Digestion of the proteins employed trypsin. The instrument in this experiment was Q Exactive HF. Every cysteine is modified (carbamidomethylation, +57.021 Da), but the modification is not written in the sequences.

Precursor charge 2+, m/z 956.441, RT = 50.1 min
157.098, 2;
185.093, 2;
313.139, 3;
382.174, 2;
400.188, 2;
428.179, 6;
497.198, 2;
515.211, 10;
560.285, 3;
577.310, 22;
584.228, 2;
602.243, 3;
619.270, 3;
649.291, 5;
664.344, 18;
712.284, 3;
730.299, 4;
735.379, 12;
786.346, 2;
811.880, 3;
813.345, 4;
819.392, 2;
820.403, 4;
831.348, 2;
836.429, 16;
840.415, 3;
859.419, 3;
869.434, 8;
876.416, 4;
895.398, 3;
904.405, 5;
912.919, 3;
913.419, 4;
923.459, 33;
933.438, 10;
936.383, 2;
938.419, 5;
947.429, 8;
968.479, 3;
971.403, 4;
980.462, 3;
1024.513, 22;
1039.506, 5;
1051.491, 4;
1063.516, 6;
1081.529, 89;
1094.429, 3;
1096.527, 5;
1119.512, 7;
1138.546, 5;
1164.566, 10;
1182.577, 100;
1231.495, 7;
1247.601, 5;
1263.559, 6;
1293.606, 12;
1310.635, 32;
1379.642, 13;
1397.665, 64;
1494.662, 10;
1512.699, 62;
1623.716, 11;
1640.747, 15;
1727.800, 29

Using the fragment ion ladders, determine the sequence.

With a charge of 2+, the precursor at m/z 956.441 amounts to 1910.867 Da as a neutral molecule.

We read the y series from the C-terminus, starting from water plus a proton (19.018):
y 577.310: +558.292 = unidentified residues
y 664.344: +87.034 = S
y 735.379: +71.035 = A
y 836.429: +101.050 = T
y 923.459: +87.030 = S
y 1024.513: +101.054 = T
y 1081.529: +57.016 = G
y 1182.577: +101.048 = T
y 1310.635: +128.058 = Q
y 1397.665: +87.030 = S
y 1512.699: +115.034 = D
y 1640.747: +128.048 = Q
Beyond the last y ion, up to the whole peptide (MH+): 271.13 = a gap that fits D + R (order open)

In the b series, reading runs from the N-terminus and begins at a proton (1.007):
b2 185.093: +184.086 = a gap that fits P + S (order open)
b4 400.188: +215.095 = a gap that fits N + T, or Q + S (order open)
b5 515.211: +115.023 = D
b6 602.243: +87.032 = S
b7 730.299: +128.056 = Q
b8 831.348: +101.049 = T

Given the precursor mass, the b ion at 185.093 and the y ion at 1640.747 break bonds that are 87.04 apart: S

From these steps alone: (184.086 Da)SQDSQTGTSTAS(558.292 Da).

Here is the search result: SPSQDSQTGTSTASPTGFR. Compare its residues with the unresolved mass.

184.086 Da is SP, whose residues add up to 184.085.
558.292 Da is PTGFR, whose residues add up to 558.291.
Calculated mass 1910.861 Da; observed 1910.867 Da.

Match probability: 99%
What each peak is:
157.098	a(2)
185.093	b(2)
382.174	b(4)-H2O
400.188	b(4)
428.179	int PSQD
497.198	b(5)-H2O
515.211	b(5)
560.285	y(5)-NH3
577.310	y(5)
584.228	b(6)-H2O
602.243	b(6)
664.344	y(6)
712.284	b(7)-H2O
730.299	b(7)
735.379	y(7)
811.880	y(16)-H2O 2+
813.345	b(8)-H2O
831.348	b(8)
836.429	y(8)
904.405	y(18)-NH3 2+
912.919	y(18) 2+
913.419	y(18) 2+ 13C
923.459	y(9)
947.429	precursor-H2O 2+
971.403	b(10)-H2O
1024.513	y(10)
1063.516	y(11)-H2O
1081.529	y(11)
1164.566	y(12)-H2O
1182.577	y(12)
1293.606	y(13)-NH3
1310.635	y(13)
1397.665	y(14)
1512.699	y(15)
1623.716	y(16)-NH3
1640.747	y(16)
1727.800	y(17)